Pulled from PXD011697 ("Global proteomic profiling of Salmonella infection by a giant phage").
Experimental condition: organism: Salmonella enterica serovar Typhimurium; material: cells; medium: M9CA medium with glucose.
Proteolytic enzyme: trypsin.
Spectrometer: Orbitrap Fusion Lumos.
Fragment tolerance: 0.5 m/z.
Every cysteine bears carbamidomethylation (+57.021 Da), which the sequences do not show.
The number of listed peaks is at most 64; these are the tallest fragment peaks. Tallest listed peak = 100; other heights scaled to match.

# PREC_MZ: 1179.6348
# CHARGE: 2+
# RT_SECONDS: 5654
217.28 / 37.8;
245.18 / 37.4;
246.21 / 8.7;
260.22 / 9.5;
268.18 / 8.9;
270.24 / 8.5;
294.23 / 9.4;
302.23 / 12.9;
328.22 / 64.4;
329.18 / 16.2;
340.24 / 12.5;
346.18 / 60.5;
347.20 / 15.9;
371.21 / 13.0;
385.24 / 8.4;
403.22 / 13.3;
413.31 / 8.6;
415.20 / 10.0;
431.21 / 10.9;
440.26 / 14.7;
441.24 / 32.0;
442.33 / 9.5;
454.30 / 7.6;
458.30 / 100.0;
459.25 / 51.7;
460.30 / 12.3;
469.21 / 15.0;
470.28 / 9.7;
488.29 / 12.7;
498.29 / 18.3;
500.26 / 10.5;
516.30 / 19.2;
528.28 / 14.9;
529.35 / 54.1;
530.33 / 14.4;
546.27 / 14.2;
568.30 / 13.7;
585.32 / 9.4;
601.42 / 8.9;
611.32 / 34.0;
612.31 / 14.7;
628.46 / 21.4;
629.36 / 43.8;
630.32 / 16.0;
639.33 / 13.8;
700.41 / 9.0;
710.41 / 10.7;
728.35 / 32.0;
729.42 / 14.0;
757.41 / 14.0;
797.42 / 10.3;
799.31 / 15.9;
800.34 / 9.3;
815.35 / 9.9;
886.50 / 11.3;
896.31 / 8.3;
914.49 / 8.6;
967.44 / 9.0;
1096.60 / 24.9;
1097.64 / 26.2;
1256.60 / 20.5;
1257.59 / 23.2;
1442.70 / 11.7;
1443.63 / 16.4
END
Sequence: GIPFTLSTVSVCPIEEVAPTIK
How sure: tentative
Not ruled out: GIPFTLSTVSVCPIEEVAPTLK (tentative)
The I/L forms fit the peaks equally well.
Fragment assignments (best match): 458.30 -> y4 | 529.35 -> y5 | 629.36 -> b6 | 611.32 -> b6-18 | 441.24 -> y4-17 | 1096.60 -> y10 | 628.46 -> y6 | 1256.60 -> y11 | 516.30 -> b5 | 498.29 -> b5-18 | 630.32 -> b6 M+1 | 440.26 -> y4-18 | 612.31 -> b6-18 M+1 | 530.33 -> y5 M+1 | 757.41 -> y7 | 488.29 -> a5 | 1442.70 -> y13 | 886.50 -> y8 | 415.20 -> b4 | 260.22 -> y2 | 442.33 -> y4-17 M+1 | 601.42 -> a6 | 268.18 -> b3